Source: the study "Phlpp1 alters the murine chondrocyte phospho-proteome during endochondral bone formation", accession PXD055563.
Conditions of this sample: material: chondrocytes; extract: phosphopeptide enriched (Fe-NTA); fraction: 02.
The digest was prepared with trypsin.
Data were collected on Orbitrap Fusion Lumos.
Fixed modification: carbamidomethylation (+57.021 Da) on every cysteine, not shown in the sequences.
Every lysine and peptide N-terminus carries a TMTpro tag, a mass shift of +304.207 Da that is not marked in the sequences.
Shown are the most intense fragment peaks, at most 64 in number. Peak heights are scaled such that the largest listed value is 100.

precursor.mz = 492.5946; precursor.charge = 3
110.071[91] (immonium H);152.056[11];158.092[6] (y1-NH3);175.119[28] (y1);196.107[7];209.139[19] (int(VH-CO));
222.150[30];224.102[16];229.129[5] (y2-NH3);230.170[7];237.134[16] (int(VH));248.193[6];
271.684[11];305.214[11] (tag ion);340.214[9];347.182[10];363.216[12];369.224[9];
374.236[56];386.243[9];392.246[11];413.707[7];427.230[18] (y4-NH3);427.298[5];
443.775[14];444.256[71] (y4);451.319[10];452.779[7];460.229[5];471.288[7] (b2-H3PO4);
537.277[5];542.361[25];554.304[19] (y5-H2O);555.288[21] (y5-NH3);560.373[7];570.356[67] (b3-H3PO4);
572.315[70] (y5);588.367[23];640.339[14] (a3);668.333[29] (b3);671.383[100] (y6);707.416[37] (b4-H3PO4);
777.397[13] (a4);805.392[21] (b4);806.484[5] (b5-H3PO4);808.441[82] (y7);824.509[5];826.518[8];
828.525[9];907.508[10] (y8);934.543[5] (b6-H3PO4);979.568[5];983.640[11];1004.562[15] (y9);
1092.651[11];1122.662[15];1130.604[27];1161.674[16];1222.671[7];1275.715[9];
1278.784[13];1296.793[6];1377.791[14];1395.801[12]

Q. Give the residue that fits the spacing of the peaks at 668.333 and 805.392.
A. A gap of 137.059 fits histidine (H), residue mass 137.059.

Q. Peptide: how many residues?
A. Number of residues: 10.

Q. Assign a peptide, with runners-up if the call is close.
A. {"S(ph)PVHVQPTAR": 0.99}

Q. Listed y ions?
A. y1, y4, y5, y6, y7, y8 and y9.